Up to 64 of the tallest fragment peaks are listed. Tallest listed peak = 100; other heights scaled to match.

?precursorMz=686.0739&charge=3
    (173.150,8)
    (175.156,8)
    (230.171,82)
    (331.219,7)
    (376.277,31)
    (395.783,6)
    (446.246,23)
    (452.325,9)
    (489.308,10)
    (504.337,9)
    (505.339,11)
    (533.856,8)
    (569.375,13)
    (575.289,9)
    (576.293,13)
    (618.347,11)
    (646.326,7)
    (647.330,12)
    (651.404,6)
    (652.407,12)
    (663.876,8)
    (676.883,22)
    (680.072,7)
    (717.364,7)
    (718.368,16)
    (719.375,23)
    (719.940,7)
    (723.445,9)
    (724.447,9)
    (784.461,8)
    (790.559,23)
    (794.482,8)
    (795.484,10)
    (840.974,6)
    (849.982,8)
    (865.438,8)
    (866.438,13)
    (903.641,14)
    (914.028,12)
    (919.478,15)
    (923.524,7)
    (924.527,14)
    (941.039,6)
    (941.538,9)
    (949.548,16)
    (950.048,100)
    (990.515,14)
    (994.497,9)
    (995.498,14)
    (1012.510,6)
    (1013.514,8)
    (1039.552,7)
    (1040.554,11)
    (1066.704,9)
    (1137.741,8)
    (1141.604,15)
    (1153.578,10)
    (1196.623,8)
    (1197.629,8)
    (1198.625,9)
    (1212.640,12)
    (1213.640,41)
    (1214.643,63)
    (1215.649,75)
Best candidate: MK[TMT6plex]ETAEAYLGK[TMT6plex]K[TMT6plex]
Probability correct: 99%
Modified residues: a TMT 6/10/11-plex tag on K2, a TMT 6/10/11-plex tag on K11 and a TMT 6/10/11-plex tag on K12 | Theoretical neutral mass: 2055.2007 Da | Backbone bonds with an ion: 7 of 11 | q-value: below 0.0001 | From protein: Endoplasmic reticulum chaperone BiP (HSPA5, P11021) | Protein positions: 153-164 | Taxon: Homo sapiens
Ions assigned:
230.17 tag ion
376.28 y1
790.56 y3
919.48 b6
903.64 y4
990.52 b7
569.38 y6(2+)
618.35 b3
489.31 b2
1153.58 b8
1066.70 y5
452.33 y4(2+)
1137.74 y6
784.46 y10(2+)
533.86 y5(2+)
719.94 y9(2+)
680.07 parent-H2O(3+)
840.97 b11(2+)
395.78 y3(2+)

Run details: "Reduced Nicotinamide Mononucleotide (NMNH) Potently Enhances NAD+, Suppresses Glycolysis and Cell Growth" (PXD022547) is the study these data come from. Taxon: Homo sapiens. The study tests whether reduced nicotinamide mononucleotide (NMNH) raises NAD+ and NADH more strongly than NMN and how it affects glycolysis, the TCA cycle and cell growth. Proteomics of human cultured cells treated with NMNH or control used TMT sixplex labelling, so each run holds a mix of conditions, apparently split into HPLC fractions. Conditions of this sample: material: cultured cells. Digestion of the proteins employed trypsin. Fragmentation by HCD; spectra measured on Orbitrap Fusion Lumos.